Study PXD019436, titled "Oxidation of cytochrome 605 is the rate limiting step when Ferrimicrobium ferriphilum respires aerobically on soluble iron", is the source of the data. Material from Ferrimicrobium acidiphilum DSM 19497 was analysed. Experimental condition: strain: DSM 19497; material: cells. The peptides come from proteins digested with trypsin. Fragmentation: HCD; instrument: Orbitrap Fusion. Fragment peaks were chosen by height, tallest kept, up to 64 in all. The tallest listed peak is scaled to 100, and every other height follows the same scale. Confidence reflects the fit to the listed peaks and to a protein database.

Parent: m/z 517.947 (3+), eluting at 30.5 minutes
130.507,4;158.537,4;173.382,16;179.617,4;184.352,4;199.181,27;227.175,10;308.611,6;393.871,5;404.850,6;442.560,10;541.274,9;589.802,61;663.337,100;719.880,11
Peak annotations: a2 199.181; b2 227.175; y12 3+ 442.560; y10 2+ 541.274; y11 2+ 589.802; y12 2+ 663.337; y13 2+ 719.880
Call: LIFPTRPGYASSSR, high, 90%
Modified residues: none
Elemental formula: C70H110N20O20
Calculated monoisotopic mass: 1550.8205 Da
Intensity explained: 82%
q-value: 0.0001
Measured neutral mass: 1550.819 Da